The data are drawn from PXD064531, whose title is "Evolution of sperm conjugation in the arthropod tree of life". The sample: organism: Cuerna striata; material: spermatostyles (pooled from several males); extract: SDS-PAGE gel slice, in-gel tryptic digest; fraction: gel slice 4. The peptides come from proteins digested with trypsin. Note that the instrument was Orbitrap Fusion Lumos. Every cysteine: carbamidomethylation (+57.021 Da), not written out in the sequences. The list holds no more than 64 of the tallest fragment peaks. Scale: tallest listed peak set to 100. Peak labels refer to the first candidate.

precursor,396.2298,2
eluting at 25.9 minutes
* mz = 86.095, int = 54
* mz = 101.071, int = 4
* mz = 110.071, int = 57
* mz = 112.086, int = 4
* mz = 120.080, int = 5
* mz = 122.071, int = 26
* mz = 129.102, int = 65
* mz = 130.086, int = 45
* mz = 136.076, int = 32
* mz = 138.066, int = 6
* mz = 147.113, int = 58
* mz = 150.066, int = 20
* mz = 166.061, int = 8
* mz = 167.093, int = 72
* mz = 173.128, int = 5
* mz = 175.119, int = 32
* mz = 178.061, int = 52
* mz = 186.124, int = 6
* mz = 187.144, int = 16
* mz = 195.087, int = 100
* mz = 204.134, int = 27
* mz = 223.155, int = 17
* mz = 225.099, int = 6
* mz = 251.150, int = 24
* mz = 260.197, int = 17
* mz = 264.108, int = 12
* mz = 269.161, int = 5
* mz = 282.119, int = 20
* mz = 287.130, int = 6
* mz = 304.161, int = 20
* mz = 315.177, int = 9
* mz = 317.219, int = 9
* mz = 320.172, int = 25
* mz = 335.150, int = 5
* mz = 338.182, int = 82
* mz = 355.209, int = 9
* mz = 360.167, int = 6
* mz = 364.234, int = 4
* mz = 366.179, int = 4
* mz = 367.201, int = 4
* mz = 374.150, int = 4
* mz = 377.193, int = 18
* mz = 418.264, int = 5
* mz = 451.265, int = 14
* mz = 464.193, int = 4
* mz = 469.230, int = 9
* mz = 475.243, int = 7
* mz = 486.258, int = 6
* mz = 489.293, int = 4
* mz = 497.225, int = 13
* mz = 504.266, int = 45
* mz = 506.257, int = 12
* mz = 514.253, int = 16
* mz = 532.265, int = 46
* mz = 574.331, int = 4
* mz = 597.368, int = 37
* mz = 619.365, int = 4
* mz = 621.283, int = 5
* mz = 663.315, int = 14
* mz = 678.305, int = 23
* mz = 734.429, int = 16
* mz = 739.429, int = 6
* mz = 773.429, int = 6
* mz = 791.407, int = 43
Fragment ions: imm. L/I = 86.10 | imm. H = 110.07 | y1-H2O = 129.10 | y1-NH3 = 130.09 | y1 = 147.11 | a2 = 167.09 | b2 = 195.09 | int. LH-CO = 223.16 | int. HS = 225.10 | int. LH = 251.15 | y2 = 260.20 | b3-H2O = 264.11 | b3 = 282.12 | int. HSL-H2O = 320.17 | int. HSL = 338.18 | int. LHI = 364.23 | b4-H2O = 377.19 | int. SLHI = 451.27 | int. HSLH = 475.24 | a5 = 504.27 | b5-H2O = 514.25 | b5 = 532.27 | y5 = 597.37 | y6 = 734.43
ID: GHSLHIK
Conf.: 98%
Other candidates: none found
Theoretical neutral mass: 790.4450 Da; Explained intensity: 64%; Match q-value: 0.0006